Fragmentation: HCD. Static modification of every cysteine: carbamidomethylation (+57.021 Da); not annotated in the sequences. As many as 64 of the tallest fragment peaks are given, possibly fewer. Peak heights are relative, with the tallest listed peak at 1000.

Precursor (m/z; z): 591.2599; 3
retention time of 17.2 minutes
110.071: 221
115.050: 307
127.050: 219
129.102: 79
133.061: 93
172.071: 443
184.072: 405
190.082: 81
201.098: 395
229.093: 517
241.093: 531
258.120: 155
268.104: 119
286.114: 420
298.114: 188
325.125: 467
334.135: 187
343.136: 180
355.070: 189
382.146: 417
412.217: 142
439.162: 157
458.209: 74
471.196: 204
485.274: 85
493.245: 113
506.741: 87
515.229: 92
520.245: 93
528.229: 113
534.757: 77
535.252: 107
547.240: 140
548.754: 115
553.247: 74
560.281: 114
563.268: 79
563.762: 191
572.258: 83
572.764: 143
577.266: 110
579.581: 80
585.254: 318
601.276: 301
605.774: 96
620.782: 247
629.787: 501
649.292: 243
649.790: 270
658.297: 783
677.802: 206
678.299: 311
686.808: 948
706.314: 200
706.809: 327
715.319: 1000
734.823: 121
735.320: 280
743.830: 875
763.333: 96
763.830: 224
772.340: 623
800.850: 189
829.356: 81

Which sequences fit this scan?
(+43.01)-AGGGGGGGGGGGGGGGAKANQDR [90%]

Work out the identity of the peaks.
y13^2 at 572.764 | y14^2 at 601.276 | y15^2 at 629.787 | y16^2 at 658.297 | y17^2 at 686.808 | y18^2 at 715.319 | y19^2 at 743.830 | y20^2 at 772.340 | y21^2 at 800.850 | y22^2 at 829.356 | y22^3 at 553.247 | b1 at 115.050 | b2 at 172.071 | b3 at 229.093 | b4 at 286.114 | b5 at 343.136 | b18^2 at 585.254 | b19^2 at 620.782 | b20^2 at 677.802 | y4-17 at 515.229 | y11-18^2 at 506.741 | y12-18^2 at 535.252 | y13-18^2 at 563.762 | y16-18^2 at 649.292 | y16-17^2 at 649.790 | y17-17^2 at 678.299 | y18-18^2 at 706.314 | y18-17^2 at 706.809 | y19-18^2 at 734.823 | y19-17^2 at 735.320 | y20-18^2 at 763.333 | y20-17^2 at 763.830 | b4-18 at 268.104 | b5-18 at 325.125 | b6-18 at 382.146 | b7-18 at 439.162 | a3 at 201.098 | a4 at 258.120